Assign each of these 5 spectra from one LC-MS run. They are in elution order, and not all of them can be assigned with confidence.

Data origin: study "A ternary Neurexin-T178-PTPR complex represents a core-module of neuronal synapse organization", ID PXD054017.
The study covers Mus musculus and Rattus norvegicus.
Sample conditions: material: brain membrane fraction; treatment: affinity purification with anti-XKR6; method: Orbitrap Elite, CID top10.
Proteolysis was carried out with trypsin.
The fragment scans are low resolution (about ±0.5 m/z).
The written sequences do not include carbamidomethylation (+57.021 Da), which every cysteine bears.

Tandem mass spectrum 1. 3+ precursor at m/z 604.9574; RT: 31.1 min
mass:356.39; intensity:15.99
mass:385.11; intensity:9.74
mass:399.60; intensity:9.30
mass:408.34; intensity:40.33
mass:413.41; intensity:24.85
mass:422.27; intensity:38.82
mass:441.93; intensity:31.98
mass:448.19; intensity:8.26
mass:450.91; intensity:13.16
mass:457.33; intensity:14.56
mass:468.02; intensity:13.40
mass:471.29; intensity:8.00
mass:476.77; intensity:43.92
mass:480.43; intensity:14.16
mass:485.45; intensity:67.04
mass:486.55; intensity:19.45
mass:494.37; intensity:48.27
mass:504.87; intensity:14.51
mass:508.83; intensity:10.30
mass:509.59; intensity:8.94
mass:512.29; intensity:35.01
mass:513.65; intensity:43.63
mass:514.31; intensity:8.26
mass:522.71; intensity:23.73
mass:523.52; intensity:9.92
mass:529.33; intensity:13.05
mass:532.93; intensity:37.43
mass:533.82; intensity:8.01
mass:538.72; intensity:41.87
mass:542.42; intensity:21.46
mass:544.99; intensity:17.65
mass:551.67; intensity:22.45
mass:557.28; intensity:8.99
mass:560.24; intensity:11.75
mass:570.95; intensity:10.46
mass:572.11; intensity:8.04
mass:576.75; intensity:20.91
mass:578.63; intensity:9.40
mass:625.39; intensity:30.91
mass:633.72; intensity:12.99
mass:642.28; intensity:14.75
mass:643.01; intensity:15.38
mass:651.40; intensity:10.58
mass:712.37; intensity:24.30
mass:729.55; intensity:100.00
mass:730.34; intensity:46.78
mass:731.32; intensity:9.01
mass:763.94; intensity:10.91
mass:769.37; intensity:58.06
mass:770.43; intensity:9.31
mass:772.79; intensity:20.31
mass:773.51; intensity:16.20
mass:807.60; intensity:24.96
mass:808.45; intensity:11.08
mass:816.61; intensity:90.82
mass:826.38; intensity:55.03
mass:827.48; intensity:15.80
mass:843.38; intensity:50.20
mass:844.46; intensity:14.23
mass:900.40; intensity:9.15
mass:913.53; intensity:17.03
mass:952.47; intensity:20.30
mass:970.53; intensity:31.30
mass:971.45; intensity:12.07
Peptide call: unassigned

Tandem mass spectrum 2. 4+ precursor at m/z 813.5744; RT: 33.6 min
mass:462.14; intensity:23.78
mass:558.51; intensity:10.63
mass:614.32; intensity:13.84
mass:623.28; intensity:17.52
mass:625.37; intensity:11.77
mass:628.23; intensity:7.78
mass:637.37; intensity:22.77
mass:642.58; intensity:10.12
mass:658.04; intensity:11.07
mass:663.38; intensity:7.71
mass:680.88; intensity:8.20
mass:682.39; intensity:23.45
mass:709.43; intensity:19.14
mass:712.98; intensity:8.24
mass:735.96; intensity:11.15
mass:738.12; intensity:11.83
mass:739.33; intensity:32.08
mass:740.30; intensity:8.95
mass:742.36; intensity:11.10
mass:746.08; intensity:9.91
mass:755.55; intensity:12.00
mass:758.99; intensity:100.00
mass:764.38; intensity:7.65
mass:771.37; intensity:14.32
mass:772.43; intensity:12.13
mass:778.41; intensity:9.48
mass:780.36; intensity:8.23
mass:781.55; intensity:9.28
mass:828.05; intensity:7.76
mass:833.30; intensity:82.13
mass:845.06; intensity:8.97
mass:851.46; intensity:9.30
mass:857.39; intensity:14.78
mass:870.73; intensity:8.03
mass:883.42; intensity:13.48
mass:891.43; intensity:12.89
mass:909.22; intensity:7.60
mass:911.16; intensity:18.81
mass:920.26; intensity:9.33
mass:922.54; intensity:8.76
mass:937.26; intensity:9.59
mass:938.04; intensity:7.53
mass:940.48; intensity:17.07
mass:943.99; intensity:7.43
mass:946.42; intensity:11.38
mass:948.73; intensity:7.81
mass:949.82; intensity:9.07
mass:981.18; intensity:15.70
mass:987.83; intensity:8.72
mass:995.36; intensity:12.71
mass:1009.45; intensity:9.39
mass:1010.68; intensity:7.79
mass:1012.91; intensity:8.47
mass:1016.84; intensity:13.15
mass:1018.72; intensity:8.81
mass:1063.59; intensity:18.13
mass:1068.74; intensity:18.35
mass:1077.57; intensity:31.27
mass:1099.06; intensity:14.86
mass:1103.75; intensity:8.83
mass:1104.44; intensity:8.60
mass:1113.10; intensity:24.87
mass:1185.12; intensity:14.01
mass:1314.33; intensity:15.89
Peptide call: GGSGGSHGGGSGFGGES(+27.99)GGSYGGGEEASGSGGGYGGGSGK [40%] / GGSGGSHGGGS(+27.99)GFGGESGGSYGGGEEASGSGGGYGGGSGK [10%] / GGS(+27.99)GGSHGGGSGFGGESGGSYGGGEEASGSGGGYGGGSGK [10%] / GGSGGS(+27.99)HGGGSGFGGESGGSYGGGEEASGSGGGYGGGSGK [10%] / other [30%]
Peak labels, assuming the first:
mass:462.14; intensity:23.78; assignment:y6
mass:558.51; intensity:10.63; assignment:unknown
mass:614.32; intensity:13.84; assignment:y15^2 or b16-H2O^2
mass:623.28; intensity:17.52; assignment:b16^2
mass:625.37; intensity:11.77; assignment:y7
mass:628.23; intensity:7.78; assignment:unknown
mass:637.37; intensity:22.77; assignment:unknown
mass:642.58; intensity:10.12; assignment:unknown
mass:658.04; intensity:11.07; assignment:unknown
mass:663.38; intensity:7.71; assignment:unknown
mass:680.88; intensity:8.20; assignment:b17^2
mass:682.39; intensity:23.45; assignment:y8
mass:709.43; intensity:19.14; assignment:b18^2
mass:712.98; intensity:8.24; assignment:unknown
mass:735.96; intensity:11.15; assignment:y18^2
mass:738.12; intensity:11.83; assignment:unknown
mass:739.33; intensity:32.08; assignment:y9
mass:740.30; intensity:8.95; assignment:y9 M+1
mass:742.36; intensity:11.10; assignment:unknown
mass:746.08; intensity:9.91; assignment:unknown
mass:755.55; intensity:12.00; assignment:unknown
mass:758.99; intensity:100.00; assignment:unknown
mass:764.38; intensity:7.65; assignment:y19^2
mass:771.37; intensity:14.32; assignment:unknown
mass:772.43; intensity:12.13; assignment:unknown
mass:778.41; intensity:9.48; assignment:y10-H2O
mass:780.36; intensity:8.23; assignment:b11-H2O
mass:781.55; intensity:9.28; assignment:b20^2
mass:828.05; intensity:7.76; assignment:unknown
mass:833.30; intensity:82.13; assignment:unknown
mass:845.06; intensity:8.97; assignment:unknown
mass:851.46; intensity:9.30; assignment:unknown
mass:857.39; intensity:14.78; assignment:unknown
mass:870.73; intensity:8.03; assignment:unknown
mass:883.42; intensity:13.48; assignment:y11
mass:891.43; intensity:12.89; assignment:b22^2
mass:909.22; intensity:7.60; assignment:unknown
mass:911.16; intensity:18.81; assignment:unknown
mass:920.26; intensity:9.33; assignment:unknown
mass:922.54; intensity:8.76; assignment:unknown
mass:937.26; intensity:9.59; assignment:unknown
mass:938.04; intensity:7.53; assignment:unknown
mass:940.48; intensity:17.07; assignment:y12
mass:943.99; intensity:7.43; assignment:unknown
mass:946.42; intensity:11.38; assignment:y23^2
mass:948.73; intensity:7.81; assignment:b24^2
mass:949.82; intensity:9.07; assignment:unknown
mass:981.18; intensity:15.70; assignment:unknown
mass:987.83; intensity:8.72; assignment:unknown
mass:995.36; intensity:12.71; assignment:unknown
mass:1009.45; intensity:9.39; assignment:y13-H2O
mass:1010.68; intensity:7.79; assignment:unknown
mass:1012.91; intensity:8.47; assignment:b25^2
mass:1016.84; intensity:13.15; assignment:unknown
mass:1018.72; intensity:8.81; assignment:unknown
mass:1063.59; intensity:18.13; assignment:unknown
mass:1068.74; intensity:18.35; assignment:unknown
mass:1077.57; intensity:31.27; assignment:b26^2
mass:1099.06; intensity:14.86; assignment:unknown
mass:1103.75; intensity:8.83; assignment:unknown
mass:1104.44; intensity:8.60; assignment:unknown
mass:1113.10; intensity:24.87; assignment:b27^2
mass:1185.12; intensity:14.01; assignment:b29^2
mass:1314.33; intensity:15.89; assignment:b33^2

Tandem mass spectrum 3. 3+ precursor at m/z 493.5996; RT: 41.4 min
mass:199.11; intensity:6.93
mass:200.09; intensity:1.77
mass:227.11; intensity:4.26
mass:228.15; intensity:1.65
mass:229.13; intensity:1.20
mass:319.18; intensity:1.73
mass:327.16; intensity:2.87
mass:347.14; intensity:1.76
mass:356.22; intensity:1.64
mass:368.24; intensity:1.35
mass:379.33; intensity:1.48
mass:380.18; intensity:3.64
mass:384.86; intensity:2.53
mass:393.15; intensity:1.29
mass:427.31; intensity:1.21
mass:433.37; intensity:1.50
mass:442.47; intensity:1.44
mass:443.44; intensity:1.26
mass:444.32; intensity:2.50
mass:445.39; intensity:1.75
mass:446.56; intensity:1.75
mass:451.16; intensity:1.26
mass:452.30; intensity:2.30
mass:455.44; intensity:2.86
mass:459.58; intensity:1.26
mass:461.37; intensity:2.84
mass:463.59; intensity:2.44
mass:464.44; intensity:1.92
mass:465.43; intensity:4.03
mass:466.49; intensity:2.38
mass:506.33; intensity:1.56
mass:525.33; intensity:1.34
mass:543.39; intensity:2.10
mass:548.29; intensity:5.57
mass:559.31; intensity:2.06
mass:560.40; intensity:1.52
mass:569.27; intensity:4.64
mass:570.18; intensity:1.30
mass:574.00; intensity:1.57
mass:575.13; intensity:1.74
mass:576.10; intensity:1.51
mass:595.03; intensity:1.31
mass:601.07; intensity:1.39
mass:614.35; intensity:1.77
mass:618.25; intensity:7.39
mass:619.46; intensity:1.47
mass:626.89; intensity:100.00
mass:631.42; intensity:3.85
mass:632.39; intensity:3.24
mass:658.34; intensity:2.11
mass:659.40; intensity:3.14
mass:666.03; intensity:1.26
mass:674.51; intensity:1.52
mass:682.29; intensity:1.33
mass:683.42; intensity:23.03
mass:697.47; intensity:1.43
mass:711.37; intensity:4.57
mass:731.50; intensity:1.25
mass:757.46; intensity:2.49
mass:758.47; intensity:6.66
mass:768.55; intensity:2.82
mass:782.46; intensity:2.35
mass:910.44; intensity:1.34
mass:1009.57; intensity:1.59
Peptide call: LLDKVQAYST(+27.99)AGGK [50%] / LLDKVQAYS(+27.99)TAGGK [35%] / other [15%]
Peak labels, assuming the first:
mass:199.11; intensity:6.93; assignment:a2
mass:200.09; intensity:1.77; assignment:unknown
mass:227.11; intensity:4.26; assignment:b2
mass:228.15; intensity:1.65; assignment:unknown
mass:229.13; intensity:1.20; assignment:unknown
mass:319.18; intensity:1.73; assignment:unknown
mass:327.16; intensity:2.87; assignment:unknown
mass:347.14; intensity:1.76; assignment:unknown
mass:356.22; intensity:1.64; assignment:unknown
mass:368.24; intensity:1.35; assignment:unknown
mass:379.33; intensity:1.48; assignment:unknown
mass:380.18; intensity:3.64; assignment:unknown
mass:384.86; intensity:2.53; assignment:b7^2
mass:393.15; intensity:1.29; assignment:unknown
mass:427.31; intensity:1.21; assignment:unknown
mass:433.37; intensity:1.50; assignment:unknown
mass:442.47; intensity:1.44; assignment:unknown
mass:443.44; intensity:1.26; assignment:unknown
mass:444.32; intensity:2.50; assignment:y5-NH3
mass:445.39; intensity:1.75; assignment:unknown
mass:446.56; intensity:1.75; assignment:unknown
mass:451.16; intensity:1.26; assignment:unknown
mass:452.30; intensity:2.30; assignment:b4-H2O
mass:455.44; intensity:2.86; assignment:unknown
mass:459.58; intensity:1.26; assignment:unknown
mass:461.37; intensity:2.84; assignment:y5
mass:463.59; intensity:2.44; assignment:unknown
mass:464.44; intensity:1.92; assignment:unknown
mass:465.43; intensity:4.03; assignment:unknown
mass:466.49; intensity:2.38; assignment:unknown
mass:506.33; intensity:1.56; assignment:unknown
mass:525.33; intensity:1.34; assignment:unknown
mass:543.39; intensity:2.10; assignment:unknown
mass:548.29; intensity:5.57; assignment:y6
mass:559.31; intensity:2.06; assignment:unknown
mass:560.40; intensity:1.52; assignment:unknown
mass:569.27; intensity:4.64; assignment:unknown
mass:570.18; intensity:1.30; assignment:unknown
mass:574.00; intensity:1.57; assignment:unknown
mass:575.13; intensity:1.74; assignment:unknown
mass:576.10; intensity:1.51; assignment:unknown
mass:595.03; intensity:1.31; assignment:unknown
mass:601.07; intensity:1.39; assignment:unknown
mass:614.35; intensity:1.77; assignment:unknown
mass:618.25; intensity:7.39; assignment:unknown
mass:619.46; intensity:1.47; assignment:unknown
mass:626.89; intensity:100.00; assignment:y12^2
mass:631.42; intensity:3.85; assignment:unknown
mass:632.39; intensity:3.24; assignment:unknown
mass:658.34; intensity:2.11; assignment:unknown
mass:659.40; intensity:3.14; assignment:unknown
mass:666.03; intensity:1.26; assignment:unknown
mass:674.51; intensity:1.52; assignment:unknown
mass:682.29; intensity:1.33; assignment:unknown
mass:683.42; intensity:23.03; assignment:y13^2
mass:697.47; intensity:1.43; assignment:unknown
mass:711.37; intensity:4.57; assignment:y7
mass:731.50; intensity:1.25; assignment:unknown
mass:757.46; intensity:2.49; assignment:unknown
mass:758.47; intensity:6.66; assignment:unknown
mass:768.55; intensity:2.82; assignment:b7
mass:782.46; intensity:2.35; assignment:y8
mass:910.44; intensity:1.34; assignment:unknown
mass:1009.57; intensity:1.59; assignment:unknown

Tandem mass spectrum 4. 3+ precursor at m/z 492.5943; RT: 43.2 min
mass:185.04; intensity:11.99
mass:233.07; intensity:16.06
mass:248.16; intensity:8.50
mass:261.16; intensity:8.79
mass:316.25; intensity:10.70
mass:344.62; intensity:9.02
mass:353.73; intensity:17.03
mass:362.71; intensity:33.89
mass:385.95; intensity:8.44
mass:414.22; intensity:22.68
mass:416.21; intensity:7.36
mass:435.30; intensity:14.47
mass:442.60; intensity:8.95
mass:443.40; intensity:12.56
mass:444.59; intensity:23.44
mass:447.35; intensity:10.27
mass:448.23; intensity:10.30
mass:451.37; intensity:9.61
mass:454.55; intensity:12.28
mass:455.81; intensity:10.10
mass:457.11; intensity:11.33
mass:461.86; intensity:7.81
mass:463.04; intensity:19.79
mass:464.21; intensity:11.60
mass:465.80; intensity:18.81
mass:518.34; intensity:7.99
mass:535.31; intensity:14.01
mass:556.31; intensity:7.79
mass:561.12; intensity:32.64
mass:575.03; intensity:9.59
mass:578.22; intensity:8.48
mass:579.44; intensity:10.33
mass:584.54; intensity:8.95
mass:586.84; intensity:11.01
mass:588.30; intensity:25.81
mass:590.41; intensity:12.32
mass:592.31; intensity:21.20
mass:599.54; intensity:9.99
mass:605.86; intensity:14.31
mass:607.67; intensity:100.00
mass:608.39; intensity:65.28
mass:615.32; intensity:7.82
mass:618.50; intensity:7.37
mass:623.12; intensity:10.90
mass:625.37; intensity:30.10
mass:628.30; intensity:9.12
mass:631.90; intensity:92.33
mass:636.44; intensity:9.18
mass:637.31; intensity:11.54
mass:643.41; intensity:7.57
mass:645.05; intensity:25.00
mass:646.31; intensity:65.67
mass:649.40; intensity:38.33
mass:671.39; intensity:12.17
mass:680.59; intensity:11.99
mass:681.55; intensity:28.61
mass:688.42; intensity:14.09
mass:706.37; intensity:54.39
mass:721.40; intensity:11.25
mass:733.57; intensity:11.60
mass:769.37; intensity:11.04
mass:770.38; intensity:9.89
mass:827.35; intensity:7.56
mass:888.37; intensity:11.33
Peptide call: unknown

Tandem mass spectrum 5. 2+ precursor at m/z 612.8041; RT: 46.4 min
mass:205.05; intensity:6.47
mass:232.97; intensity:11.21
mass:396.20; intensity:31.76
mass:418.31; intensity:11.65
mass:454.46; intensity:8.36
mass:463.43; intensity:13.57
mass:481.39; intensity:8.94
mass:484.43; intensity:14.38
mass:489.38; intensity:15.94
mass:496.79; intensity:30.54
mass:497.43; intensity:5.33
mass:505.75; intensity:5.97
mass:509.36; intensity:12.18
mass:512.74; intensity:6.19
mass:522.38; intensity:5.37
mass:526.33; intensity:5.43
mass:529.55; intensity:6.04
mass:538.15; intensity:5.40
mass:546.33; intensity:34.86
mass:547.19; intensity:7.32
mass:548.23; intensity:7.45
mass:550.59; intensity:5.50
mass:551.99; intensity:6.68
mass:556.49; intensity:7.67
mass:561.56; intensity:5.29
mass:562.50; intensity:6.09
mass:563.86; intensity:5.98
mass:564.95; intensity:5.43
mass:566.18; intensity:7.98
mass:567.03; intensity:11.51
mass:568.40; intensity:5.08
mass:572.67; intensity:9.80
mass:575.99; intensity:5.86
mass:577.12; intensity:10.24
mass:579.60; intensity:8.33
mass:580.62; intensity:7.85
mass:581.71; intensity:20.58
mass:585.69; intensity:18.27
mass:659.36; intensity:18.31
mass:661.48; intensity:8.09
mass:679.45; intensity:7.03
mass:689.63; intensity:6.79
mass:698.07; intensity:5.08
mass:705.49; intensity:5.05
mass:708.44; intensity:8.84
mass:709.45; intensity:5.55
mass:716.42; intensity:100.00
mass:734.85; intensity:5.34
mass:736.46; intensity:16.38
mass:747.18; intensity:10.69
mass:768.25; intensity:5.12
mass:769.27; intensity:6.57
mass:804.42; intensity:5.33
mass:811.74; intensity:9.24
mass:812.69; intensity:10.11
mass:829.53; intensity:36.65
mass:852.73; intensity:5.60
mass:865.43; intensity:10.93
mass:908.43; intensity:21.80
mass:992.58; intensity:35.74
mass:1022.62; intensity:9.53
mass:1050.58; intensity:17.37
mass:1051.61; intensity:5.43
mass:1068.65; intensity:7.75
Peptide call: TMYLGIQS(+27.99)QR [85%] / other [15%]
Peak labels:
mass:205.05; intensity:6.47; assignment:unknown
mass:232.97; intensity:11.21; assignment:unknown
mass:396.20; intensity:31.76; assignment:b3
mass:418.31; intensity:11.65; assignment:y3
mass:454.46; intensity:8.36; assignment:unknown
mass:463.43; intensity:13.57; assignment:unknown
mass:481.39; intensity:8.94; assignment:a4
mass:484.43; intensity:14.38; assignment:unknown
mass:489.38; intensity:15.94; assignment:unknown
mass:496.79; intensity:30.54; assignment:y8^2
mass:497.43; intensity:5.33; assignment:unknown
mass:505.75; intensity:5.97; assignment:unknown
mass:509.36; intensity:12.18; assignment:b4
mass:512.74; intensity:6.19; assignment:unknown
mass:522.38; intensity:5.37; assignment:unknown
mass:526.33; intensity:5.43; assignment:unknown
mass:529.55; intensity:6.04; assignment:unknown
mass:538.15; intensity:5.40; assignment:unknown
mass:546.33; intensity:34.86; assignment:y4
mass:547.19; intensity:7.32; assignment:y4 M+1
mass:548.23; intensity:7.45; assignment:b5-H2O
mass:550.59; intensity:5.50; assignment:unknown
mass:551.99; intensity:6.68; assignment:unknown
mass:556.49; intensity:7.67; assignment:unknown
mass:561.56; intensity:5.29; assignment:unknown
mass:562.50; intensity:6.09; assignment:y9^2
mass:563.86; intensity:5.98; assignment:unknown
mass:564.95; intensity:5.43; assignment:unknown
mass:566.18; intensity:7.98; assignment:b5
mass:567.03; intensity:11.51; assignment:unknown
mass:568.40; intensity:5.08; assignment:unknown
mass:572.67; intensity:9.80; assignment:unknown
mass:575.99; intensity:5.86; assignment:unknown
mass:577.12; intensity:10.24; assignment:unknown
mass:579.60; intensity:8.33; assignment:unknown
mass:580.62; intensity:7.85; assignment:unknown
mass:581.71; intensity:20.58; assignment:unknown
mass:585.69; intensity:18.27; assignment:unknown
mass:659.36; intensity:18.31; assignment:y5
mass:661.48; intensity:8.09; assignment:b6-H2O
mass:679.45; intensity:7.03; assignment:b6
mass:689.63; intensity:6.79; assignment:unknown
mass:698.07; intensity:5.08; assignment:unknown
mass:705.49; intensity:5.05; assignment:unknown
mass:708.44; intensity:8.84; assignment:unknown
mass:709.45; intensity:5.55; assignment:unknown
mass:716.42; intensity:100.00; assignment:y6
mass:734.85; intensity:5.34; assignment:unknown
mass:736.46; intensity:16.38; assignment:unknown
mass:747.18; intensity:10.69; assignment:unknown
mass:768.25; intensity:5.12; assignment:unknown
mass:769.27; intensity:6.57; assignment:unknown
mass:804.42; intensity:5.33; assignment:unknown
mass:811.74; intensity:9.24; assignment:unknown
mass:812.69; intensity:10.11; assignment:unknown
mass:829.53; intensity:36.65; assignment:y7
mass:852.73; intensity:5.60; assignment:unknown
mass:865.43; intensity:10.93; assignment:unknown
mass:908.43; intensity:21.80; assignment:unknown
mass:992.58; intensity:35.74; assignment:y8
mass:1022.62; intensity:9.53; assignment:unknown
mass:1050.58; intensity:17.37; assignment:b9
mass:1051.61; intensity:5.43; assignment:b9 M+1
mass:1068.65; intensity:7.75; assignment:unknown